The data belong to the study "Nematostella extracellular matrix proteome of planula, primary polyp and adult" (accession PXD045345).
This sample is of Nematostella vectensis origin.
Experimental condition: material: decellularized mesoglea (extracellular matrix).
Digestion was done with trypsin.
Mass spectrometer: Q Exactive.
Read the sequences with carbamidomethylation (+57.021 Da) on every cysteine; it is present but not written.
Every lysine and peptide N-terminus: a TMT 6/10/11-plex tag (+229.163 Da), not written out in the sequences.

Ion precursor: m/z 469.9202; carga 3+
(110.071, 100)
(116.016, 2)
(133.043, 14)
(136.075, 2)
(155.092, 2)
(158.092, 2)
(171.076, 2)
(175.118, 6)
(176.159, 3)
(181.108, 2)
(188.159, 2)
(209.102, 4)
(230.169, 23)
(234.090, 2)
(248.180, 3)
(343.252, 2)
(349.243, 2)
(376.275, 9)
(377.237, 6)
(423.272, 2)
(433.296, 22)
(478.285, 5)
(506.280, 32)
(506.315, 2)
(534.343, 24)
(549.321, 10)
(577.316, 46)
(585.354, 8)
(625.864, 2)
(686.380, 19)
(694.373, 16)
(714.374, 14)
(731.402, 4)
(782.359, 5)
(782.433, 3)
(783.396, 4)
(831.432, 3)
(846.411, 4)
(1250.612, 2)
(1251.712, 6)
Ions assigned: y1 at 376.275, y2 at 433.296, y3 at 534.343, y4 at 694.373, y5 at 831.432, b1 at 377.237, b2 at 506.280, b3 at 577.316, b4 at 714.374, a1 at 349.243, a2 at 478.285, a3 at 549.321, a4 at 686.380, int. AH-CO at 181.108, int. AH at 209.102, imm H at 110.071, imm C(cam) at 133.043, whole tag at 230.169
Best candidate: FEAHCTGK
Probability: 0.99
PTMs: only the fixed ones | Error: +0.4 ppm | Explained intensity: 83% | Bonds covered: 7 of 7 | Protein's organism: Nematostella vectensis | Neutral mass: 1406.739 Da | Residues the ladder does not order: none